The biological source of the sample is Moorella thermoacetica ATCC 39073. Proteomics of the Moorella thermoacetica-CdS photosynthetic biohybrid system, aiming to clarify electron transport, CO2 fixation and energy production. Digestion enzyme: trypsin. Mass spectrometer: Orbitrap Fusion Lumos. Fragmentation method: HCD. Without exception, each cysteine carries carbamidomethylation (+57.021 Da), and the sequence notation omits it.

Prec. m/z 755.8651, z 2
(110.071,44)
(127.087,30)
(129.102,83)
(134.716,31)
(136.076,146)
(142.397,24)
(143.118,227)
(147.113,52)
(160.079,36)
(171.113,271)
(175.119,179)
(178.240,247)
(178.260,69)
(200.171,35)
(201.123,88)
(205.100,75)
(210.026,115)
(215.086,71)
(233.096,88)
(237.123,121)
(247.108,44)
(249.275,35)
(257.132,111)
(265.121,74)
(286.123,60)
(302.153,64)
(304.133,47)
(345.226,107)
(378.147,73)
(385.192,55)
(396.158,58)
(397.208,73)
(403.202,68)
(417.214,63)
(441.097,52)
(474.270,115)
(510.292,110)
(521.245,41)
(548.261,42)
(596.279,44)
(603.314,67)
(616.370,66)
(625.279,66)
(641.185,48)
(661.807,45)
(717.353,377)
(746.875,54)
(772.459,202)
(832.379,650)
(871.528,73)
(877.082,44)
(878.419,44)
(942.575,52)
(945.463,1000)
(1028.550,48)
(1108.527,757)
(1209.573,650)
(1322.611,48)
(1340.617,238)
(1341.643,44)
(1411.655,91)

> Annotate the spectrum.
175.12 [y1]; 345.23 [y3]; 474.27 [y4]; 603.31 [y5]; 717.35 [y6]; 832.38 [y7]; 945.46 [y8]; 1108.53 [y9]; 1209.57 [y10]; 1340.62 [y11]; 1411.66 [y12]; 171.11 [b2]; 302.15 [b3]; 403.20 [b4]; 1322.61 [y11-H2O]; 661.81 [y11-H2O++]; 385.19 [b4-H2O]; 548.26 [b5-H2O]; 143.12 [a2]; 205.10 [int. MT-CO]; 215.09 [int. MT-H2O]; 233.10 [int. MT]; 237.12 [int. TY-CO]; 247.11 [int. TY-H2O]; 265.12 [int. TY]; 286.12 [int. AMT-H2O]; 304.13 [int. AMT]; 378.15 [int. MTY-H2O]; 396.16 [int. MTY]; 136.08 [imm. Y]

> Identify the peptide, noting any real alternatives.
VAMTYLDNEEAVR (0.99)

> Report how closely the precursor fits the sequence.
Calculation gives m/z 755.8639, hence an error of +1.5 ppm.

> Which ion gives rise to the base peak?
m/z 945.463: y8, the last 8 residues (LDNEEAVR), charge 1+.